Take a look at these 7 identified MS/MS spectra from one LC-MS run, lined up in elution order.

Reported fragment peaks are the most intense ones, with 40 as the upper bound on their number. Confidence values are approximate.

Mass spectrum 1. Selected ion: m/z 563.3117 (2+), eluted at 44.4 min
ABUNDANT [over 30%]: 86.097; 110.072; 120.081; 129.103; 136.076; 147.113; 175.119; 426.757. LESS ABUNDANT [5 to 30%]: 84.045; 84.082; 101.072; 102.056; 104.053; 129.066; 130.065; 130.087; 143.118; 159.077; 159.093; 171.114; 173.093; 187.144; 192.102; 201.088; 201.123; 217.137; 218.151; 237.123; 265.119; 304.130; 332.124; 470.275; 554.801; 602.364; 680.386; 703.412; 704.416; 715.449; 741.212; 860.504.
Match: WSHLNVTLR (confidence 99%)
Modified residues: none | Observed mass: 1124.609 Da
Fragment assignments: {"86.097": "imm L/I", "175.119": "y1", "426.757": "y7(2+)", "110.072": "imm H", "602.364": "y5", "159.093": "imm W", "715.449": "y6", "554.801": "precursor-NH3(2+)", "470.275": "y8(2+)"}

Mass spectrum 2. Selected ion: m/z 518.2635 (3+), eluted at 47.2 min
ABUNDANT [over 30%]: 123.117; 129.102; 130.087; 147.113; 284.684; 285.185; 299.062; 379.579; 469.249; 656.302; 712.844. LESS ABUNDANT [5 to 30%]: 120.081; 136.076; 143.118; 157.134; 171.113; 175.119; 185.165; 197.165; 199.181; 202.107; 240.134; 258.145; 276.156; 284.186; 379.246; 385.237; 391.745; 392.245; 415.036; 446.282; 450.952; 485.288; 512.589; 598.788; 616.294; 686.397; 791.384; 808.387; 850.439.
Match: KLDGSDFRNPFEK (confidence 99%)
Modified residues: none | Observed mass: 1551.769 Da
Fragment assignments: {"129.102": "y1-H2O", "469.249": "y7(2+)", "147.113": "y1", "656.302": "y11(2+)", "130.087": "y1-NH3", "712.844": "y12(2+)", "120.081": "imm F", "598.788": "y10(2+)", "258.145": "y2-H2O", "616.294": "b6", "512.589": "precursor-NH3(3+)", "276.156": "y2"}

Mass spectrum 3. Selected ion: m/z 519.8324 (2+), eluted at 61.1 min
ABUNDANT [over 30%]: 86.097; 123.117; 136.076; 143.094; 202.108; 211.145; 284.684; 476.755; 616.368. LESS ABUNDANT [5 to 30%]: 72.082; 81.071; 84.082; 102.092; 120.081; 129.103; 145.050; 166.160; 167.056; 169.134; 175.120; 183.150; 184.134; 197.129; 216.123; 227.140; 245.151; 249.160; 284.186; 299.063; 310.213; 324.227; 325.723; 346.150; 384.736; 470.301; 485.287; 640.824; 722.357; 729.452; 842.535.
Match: VPLLPATLSK (confidence 90%)
Modified residues: none | Observed mass: 1037.650 Da
Fragment assignments: {"86.097": "imm L/I", "616.368": "y6", "84.082": "imm K-NH3", "470.301": "y9(2+)", "324.227": "internal PLL", "197.129": "b2", "169.134": "a2", "729.452": "y7", "72.082": "imm V", "310.213": "b3", "842.535": "y8", "129.103": "y1-H2O"}

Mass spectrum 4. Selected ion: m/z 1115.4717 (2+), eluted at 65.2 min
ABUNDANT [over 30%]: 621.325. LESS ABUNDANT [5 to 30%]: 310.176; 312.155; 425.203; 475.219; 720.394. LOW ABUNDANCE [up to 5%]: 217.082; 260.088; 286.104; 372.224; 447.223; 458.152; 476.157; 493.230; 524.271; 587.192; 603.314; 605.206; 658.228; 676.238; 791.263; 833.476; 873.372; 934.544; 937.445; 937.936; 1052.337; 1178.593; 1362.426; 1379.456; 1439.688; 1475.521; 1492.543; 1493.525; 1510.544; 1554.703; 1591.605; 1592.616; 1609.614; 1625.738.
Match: DTSGDEADNM(ox)DETLVPVDYK (confidence 99%)
Modified residues: oxidation on M10 | Observed mass: 2228.929 Da
Fragment assignments: {"621.325": "y5", "310.176": "y2", "425.203": "y3", "720.394": "y6", "312.155": "internal PVD", "475.219": "internal PVDY", "603.314": "y5-H2O", "833.476": "y7", "1178.593": "y10", "1554.703": "y13", "605.206": "b6", "524.271": "y4", "676.238": "b7", "260.088": "internal SGD", "1492.543": "b14-H2O", "1625.738": "y14", "1379.456": "b13-H2O", "217.082": "b2", "1510.544": "b14", "286.104": "b3-H2O", "658.228": "b7-H2O", "1592.616": "b15-H2O iso1", "587.192": "b6-H2O", "458.152": "b5-H2O", "1052.337": "b10", "476.157": "b5", "1493.525": "b14-NH3", "791.263": "b8", "1591.605": "b15-H2O", "1609.614": "b15"}

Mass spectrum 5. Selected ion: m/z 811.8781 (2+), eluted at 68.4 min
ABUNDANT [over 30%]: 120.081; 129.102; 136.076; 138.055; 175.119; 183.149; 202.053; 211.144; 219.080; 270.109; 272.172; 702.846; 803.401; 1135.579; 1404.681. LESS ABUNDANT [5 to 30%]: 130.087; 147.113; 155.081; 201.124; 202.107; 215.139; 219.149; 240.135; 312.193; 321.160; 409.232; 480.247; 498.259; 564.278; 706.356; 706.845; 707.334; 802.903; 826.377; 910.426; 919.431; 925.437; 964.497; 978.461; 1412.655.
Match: AM(ox)PGDPLVFDAMTNK (confidence 90%)
Modified residues: oxidation on M2 | Observed mass: 1621.742 Da
Fragment assignments: {"270.109": "internal PGD", "120.081": "imm F", "219.080": "b2", "1135.579": "y10", "129.102": "y1-H2O", "702.846": "y13(2+)", "1404.681": "y13", "147.113": "y1", "826.377": "y7", "1412.655": "b14-CH4SO", "155.081": "b2-CH4SO", "480.247": "internal PGDPL", "130.087": "y1-NH3", "564.278": "y5", "925.437": "y8"}

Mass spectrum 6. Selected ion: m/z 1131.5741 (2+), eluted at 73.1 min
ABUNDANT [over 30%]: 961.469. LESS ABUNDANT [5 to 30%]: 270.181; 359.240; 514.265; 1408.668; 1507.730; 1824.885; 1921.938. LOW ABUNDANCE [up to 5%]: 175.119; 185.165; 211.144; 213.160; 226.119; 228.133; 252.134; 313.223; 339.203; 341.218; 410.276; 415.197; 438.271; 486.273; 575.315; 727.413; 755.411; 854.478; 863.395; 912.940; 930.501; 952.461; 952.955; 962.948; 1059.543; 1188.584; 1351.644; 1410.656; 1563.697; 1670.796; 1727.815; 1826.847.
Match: LVGAPPGYVGYEEGGQLTDAIR (confidence 99%)
Modified residues: none | Observed mass: 2261.134 Da
Fragment assignments: {"961.469": "y18(2+)", "1408.668": "y13", "270.181": "b3", "1921.938": "y18", "1824.885": "y17", "1507.730": "y14", "359.240": "y3", "514.265": "internal PPGYV", "912.940": "y17(2+)", "313.223": "a4", "930.501": "y9", "175.119": "y1", "185.165": "a2", "1188.584": "y11", "213.160": "b2", "755.411": "b8", "415.197": "internal PPGY", "1059.543": "y10", "1727.815": "y16", "341.218": "b4", "410.276": "a5", "952.955": "y18-NH3(2+)", "854.478": "b9", "1351.644": "y12", "1670.796": "y15", "952.461": "y18-H2O(2+)", "228.133": "internal VGA", "438.271": "b5", "575.315": "y5", "252.134": "internal PPG", "727.413": "a8", "226.119": "internal GAP"}

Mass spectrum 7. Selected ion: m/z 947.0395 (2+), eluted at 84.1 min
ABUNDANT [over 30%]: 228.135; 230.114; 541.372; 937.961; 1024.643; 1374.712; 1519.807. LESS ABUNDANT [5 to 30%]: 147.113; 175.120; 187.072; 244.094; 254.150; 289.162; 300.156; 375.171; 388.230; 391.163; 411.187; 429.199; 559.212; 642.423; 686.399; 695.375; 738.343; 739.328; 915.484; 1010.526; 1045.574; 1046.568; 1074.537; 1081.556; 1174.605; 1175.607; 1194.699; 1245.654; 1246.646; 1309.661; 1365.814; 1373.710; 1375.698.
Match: EGIEVGNGLPTLATPAIIK (confidence 90%)
Modified residues: none | Observed mass: 1892.064 Da
Fragment assignments: {"1024.643": "y10", "541.372": "y5", "1365.814": "y14", "300.156": "b3", "429.199": "b4", "411.187": "b4-H2O", "738.343": "b8-H2O", "147.113": "y1", "642.423": "y6", "187.072": "b2", "739.328": "b8-NH3"}

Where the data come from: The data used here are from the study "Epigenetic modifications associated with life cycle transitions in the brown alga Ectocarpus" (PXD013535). Sampled organism(s): Ectocarpus siliculosus. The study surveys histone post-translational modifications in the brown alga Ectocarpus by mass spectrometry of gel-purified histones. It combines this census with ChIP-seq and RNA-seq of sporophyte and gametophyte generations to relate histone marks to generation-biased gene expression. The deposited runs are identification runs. Sample details: strain: Ec32; material: histones from isolated nuclei; extract: acid-extracted histones, SDS-PAGE gel band, protease digest. enzyme=trypsin. Fragment spectra were generated by HCD and measured on Q Exactive HF-X.